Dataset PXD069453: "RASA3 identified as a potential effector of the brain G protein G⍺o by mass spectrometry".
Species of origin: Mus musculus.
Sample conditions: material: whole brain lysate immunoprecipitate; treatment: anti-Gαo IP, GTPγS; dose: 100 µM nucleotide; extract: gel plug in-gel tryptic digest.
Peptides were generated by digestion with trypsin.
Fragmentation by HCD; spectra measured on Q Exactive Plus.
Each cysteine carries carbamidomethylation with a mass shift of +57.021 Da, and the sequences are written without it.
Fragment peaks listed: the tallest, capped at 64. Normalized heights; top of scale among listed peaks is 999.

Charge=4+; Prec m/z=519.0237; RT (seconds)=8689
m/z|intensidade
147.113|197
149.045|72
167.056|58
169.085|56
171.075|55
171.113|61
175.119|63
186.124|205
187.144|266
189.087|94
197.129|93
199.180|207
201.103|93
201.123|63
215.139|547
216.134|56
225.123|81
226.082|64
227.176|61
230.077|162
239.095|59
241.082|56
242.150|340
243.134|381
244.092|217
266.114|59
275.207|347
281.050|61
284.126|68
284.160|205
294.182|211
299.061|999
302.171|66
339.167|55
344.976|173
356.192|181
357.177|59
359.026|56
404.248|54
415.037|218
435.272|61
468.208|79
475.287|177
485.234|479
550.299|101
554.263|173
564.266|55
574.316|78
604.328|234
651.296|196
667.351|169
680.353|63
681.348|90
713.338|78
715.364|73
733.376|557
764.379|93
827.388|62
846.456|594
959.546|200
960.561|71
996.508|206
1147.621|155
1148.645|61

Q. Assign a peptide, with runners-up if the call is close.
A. LQNELDNVSTLLEEAEKK
Conf.: almost certain

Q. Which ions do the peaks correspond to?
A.
| m/z | ion |
|---|---|
| 147.113 | y1 |
| 225.123 | b2-NH3 |
| 242.150 | b2 |
| 275.207 | y2 |
| 284.160 | internal STL-H2O |
| 302.171 | internal STL |
| 339.167 | b3-NH3 |
| 356.192 | b3 |
| 357.177 | internal NEL |
| 404.248 | y3 |
| 468.208 | b4-NH3 |
| 475.287 | y4 |
| 485.234 | b4 |
| 574.316 | y10^2 |
| 604.328 | y5 |
| 713.338 | b6 |
| 715.364 | y6-H2O |
| 733.376 | y6 |
| 827.388 | b7 |
| 846.456 | y7 |
| 959.546 | y8 |
| 1147.621 | y10 |

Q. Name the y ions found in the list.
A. y1, y2, y3, y4, y5, y6, y7, y8 and y10.